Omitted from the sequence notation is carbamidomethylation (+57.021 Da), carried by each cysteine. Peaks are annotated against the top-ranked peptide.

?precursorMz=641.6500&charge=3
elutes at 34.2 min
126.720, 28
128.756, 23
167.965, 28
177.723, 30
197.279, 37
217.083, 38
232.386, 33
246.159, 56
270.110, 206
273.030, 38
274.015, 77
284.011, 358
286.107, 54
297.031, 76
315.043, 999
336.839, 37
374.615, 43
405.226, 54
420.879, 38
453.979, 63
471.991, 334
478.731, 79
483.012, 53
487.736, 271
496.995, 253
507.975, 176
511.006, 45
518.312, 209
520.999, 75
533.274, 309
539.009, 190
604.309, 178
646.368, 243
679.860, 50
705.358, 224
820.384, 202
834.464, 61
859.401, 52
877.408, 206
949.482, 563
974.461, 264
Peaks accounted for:
y2	246.159
y5	533.274
y6	604.309
y7	705.358
y8	820.384
y9	877.408
y10	974.461
y10^2	487.736
b3	405.226
b4	518.312
b5	646.368
b8	949.482
y9-H2O	859.401
y10-H2O^2	478.731
internal-TD	217.083
internal-DPG	270.110
Possible sequences:
- RTFLQSTDPGDTASAEAR: confident, 99%
Chemical formula: C79H127N25O31; Cleavages seen: 10 of 17; Protein match: Zinc finger protein Aiolos (IKZF3, Q9UKT9); Observed mass: 1921.928 Da; Order not fixed by the main ion series: R1-F3, S6-D8, S14-E16, A17-R18

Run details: Organism of origin: Homo sapiens. Precursors were fragmented using HCD.